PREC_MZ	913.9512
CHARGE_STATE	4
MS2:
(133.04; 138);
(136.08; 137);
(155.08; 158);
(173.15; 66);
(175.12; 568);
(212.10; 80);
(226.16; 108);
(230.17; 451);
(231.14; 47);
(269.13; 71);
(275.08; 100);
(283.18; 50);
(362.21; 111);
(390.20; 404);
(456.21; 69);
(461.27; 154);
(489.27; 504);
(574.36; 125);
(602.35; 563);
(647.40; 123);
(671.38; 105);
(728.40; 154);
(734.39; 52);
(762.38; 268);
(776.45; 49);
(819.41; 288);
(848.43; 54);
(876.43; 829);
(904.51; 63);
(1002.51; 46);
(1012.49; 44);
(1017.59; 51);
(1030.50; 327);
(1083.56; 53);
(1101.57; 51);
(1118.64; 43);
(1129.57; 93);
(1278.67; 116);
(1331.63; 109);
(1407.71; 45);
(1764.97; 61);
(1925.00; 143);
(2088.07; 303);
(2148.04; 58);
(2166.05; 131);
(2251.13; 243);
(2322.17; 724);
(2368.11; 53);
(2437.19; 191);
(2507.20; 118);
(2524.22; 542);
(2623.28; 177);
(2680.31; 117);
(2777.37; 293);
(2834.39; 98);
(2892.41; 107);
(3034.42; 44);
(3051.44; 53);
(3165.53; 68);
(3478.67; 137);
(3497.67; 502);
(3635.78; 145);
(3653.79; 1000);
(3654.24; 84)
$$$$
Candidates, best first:
1) [+229.1629]-C[+57.0215]VIC[+57.0215]GGPGVSDAYYC[+57.0215]K[+229.1629]EC[+57.0215]TIQEK[+229.1629]DR (prob. 0.99)
Modified residues: a TMT 6/10/11-plex tag on the N-terminus, carbamidomethylation on C1, carbamidomethylation on C4, carbamidomethylation on C15, a TMT 6/10/11-plex tag on K16, carbamidomethylation on C18 and a TMT 6/10/11-plex tag on K23 | Molecular formula: C146[13C]12H253N38[15N]3O49S4 | Theoretical neutral mass: 3651.7762 Da | Precursor error: -0.1 ppm | Explained intensity: 78% | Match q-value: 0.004 | Taxon: Homo sapiens | Precursor neutral mass: 3651.776 Da | Order not shown by the fragments: K23-D24
Assignments: 133.04 -> immonium C(cam); 136.08 -> immonium Y; 155.08 -> internal GP; 175.12 -> y1; 212.10 -> internal GGP; 230.17 -> whole tag; 269.13 -> internal GGPG; 275.08 -> internal C[+57.0215]GG; 362.21 -> a1; 390.20 -> b1; 456.21 -> internal PGVSD; 461.27 -> a2; 489.27 -> b2; 574.36 -> a3; 602.35 -> b3; 647.40 -> y3; 734.39 -> a4; 762.38 -> b4; 776.45 -> y4; 819.41 -> b5; 848.43 -> a6; 876.43 -> b6; 904.51 -> y5; 1002.51 -> a8; 1012.49 -> b8-18; 1017.59 -> y6; 1030.50 -> b8; 1101.57 -> a9; 1118.64 -> y7; 1129.57 -> b9; 1278.67 -> y8; 1331.63 -> b11; 1407.71 -> y9; 1764.97 -> y10; 1925.00 -> y11; 2088.07 -> y12; 2251.13 -> y13; 2322.17 -> y14; 2437.19 -> y15; 2507.20 -> y16-17; 2524.22 -> y16; 2623.28 -> y17; 2680.31 -> y18; 2777.37 -> y19; 2834.39 -> y20; 3034.42 -> y22-17; 3051.44 -> y22; 3478.67 -> b24

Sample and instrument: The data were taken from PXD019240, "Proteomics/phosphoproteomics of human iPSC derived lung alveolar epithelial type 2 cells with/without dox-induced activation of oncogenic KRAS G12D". The sample is from Homo sapiens. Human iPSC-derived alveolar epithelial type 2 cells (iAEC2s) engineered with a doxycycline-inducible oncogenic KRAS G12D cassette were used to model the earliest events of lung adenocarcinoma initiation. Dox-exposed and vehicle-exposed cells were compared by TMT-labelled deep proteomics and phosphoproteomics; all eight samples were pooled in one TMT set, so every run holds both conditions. Proteins were proteolysed with trypsin. Mass spectrometer: Q Exactive HF-X. Peaks come from MaxQuant's processed lists, in which most multiply charged fragments are given as 1+.